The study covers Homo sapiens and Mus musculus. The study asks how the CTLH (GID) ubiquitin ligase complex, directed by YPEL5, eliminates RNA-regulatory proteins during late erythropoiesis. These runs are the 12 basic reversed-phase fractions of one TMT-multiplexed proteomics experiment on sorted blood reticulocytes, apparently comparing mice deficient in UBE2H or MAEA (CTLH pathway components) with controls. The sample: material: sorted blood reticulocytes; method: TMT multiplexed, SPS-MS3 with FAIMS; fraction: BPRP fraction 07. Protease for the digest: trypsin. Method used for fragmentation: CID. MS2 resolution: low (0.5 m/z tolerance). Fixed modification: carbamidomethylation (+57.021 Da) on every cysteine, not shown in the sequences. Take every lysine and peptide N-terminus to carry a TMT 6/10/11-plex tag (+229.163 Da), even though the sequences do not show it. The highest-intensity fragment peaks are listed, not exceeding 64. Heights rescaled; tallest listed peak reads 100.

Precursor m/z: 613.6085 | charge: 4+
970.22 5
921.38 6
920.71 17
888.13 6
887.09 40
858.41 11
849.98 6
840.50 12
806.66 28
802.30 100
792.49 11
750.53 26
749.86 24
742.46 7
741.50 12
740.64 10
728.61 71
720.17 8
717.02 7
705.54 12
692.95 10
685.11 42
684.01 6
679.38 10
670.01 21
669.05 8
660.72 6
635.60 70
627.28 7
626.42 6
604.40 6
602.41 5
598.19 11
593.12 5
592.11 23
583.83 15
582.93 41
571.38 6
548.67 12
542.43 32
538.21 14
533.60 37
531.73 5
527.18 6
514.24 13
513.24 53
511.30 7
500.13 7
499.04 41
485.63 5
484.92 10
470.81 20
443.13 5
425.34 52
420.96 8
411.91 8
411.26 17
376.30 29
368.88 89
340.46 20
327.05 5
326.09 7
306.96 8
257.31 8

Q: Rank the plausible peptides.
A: VNVHGIFSVSSAALVEVHK (high, 99%)

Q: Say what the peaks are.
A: 257.31 [y2 2+], 306.96 [y3 2+], 340.46 [b4 2+], 368.88 [b5 2+], 376.30 [y1], 420.96 [y5 2+], 425.34 [b6 2+ or b2-H2O], 443.13 [b2], 499.04 [b7 2+], 513.24 [y2], 514.24 [y2 13C], 542.43 [b3 or b8 2+], 548.67 [y8 2+], 582.93 [b9-H2O 2+ or y9-H2O 2+], 592.11 [y9 2+ or b9 2+], 635.60 [y10 2+ or b10 2+], 670.01 [b11-H2O 2+], 679.38 [b4], 685.11 [y11 2+], 692.95 [b18 3+], 705.54 [b12-H2O 2+], 728.61 [y12 2+], 741.50 [y4], 742.46 [y4 13C], 749.86 [b13 2+], 802.30 [y13 2+], 806.66 [b14 2+], 840.50 [y5], 858.41 [y14 2+], 887.09 [y15 2+], 920.71 [b16 2+], 970.22 [b17 2+]

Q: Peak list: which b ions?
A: b2, b4, b5, b7, b13, b14, b16, b17 and b18.

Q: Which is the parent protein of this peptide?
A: Heat shock 70 kDa protein 4 (Hspa4, Q61316, Mus musculus), residues 484 to 502.